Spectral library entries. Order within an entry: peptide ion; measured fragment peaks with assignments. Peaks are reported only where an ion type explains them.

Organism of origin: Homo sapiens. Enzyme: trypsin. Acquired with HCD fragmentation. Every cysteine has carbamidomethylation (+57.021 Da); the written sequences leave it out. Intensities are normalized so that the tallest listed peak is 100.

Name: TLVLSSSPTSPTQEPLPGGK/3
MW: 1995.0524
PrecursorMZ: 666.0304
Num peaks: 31
129.103 8 y1-18
171.114 6 int(PT-28)
185.165 7 int(LV-28)
187.145 79 a2
199.108 5 int(PT)
201.125 5 int(LS)
213.160 5 int(LV)
215.140 87 b2
230.115 6 int(TQ)
261.157 5 y3
314.208 33 b3
327.168 4 int(PTQ)
340.199 5 y7-18^2
358.210 100 y4
456.211 7 int(PTQE)
503.270 6 y10-18^2
512.279 15 y10^2
546.790 6 y11-18^2
568.347 51 y6
583.345 7 b6-18
645.843 6 y13-18^2
654.848 7 y13^2
679.386 9 y7-18
689.360 18 y14-18^2
697.395 7 y7
825.442 5 y8
926.495 9 y9
1006.534 6 y10-17
1023.547 22 y10
1110.573 6 y11
1111.585 7 y11 M+1
Posterior probability: 99%

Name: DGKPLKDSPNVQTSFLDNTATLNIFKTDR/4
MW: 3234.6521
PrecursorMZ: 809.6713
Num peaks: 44
120.081 58 F immonium
175.119 64 y1
186.124 46 int(GK)
207.113 30 int(SF-28)
212.103 35 int(PN)
228.134 16 int(VQ)
230.113 14 int(QT)
235.107 25 int(SF)
283.140 64 b3-18
290.146 14 y2
301.150 29 b3
311.171 21 int(PNV)
318.144 30 int(TSF-18)
329.182 16 int(VQT)
336.155 14 int(TSF)
339.238 19 int(KPL)
391.193 46 y3
511.288 26 b5
519.288 45 y4
526.771 28 b10^2
541.298 20 int(PLKDS)
554.310 17 y9^2
576.306 25 b11^2
640.335 17 b12^2
666.356 99 y5
697.376 21 y12^2
754.889 27 y13^2
755.389 32 y13^2 M+1
779.442 38 y6
811.432 28 y14^2
841.441 18 b8
876.456 23 y7-17
884.965 23 y15^2
893.484 100 y7
928.480 23 y16^2
1006.567 59 y8
1034.530 19 b10-18
1052.537 28 b10
1107.615 89 y9
1151.604 27 b11
1178.652 71 y10
1279.700 27 y11
1393.745 28 y12
1508.769 42 y13
Posterior probability: 99%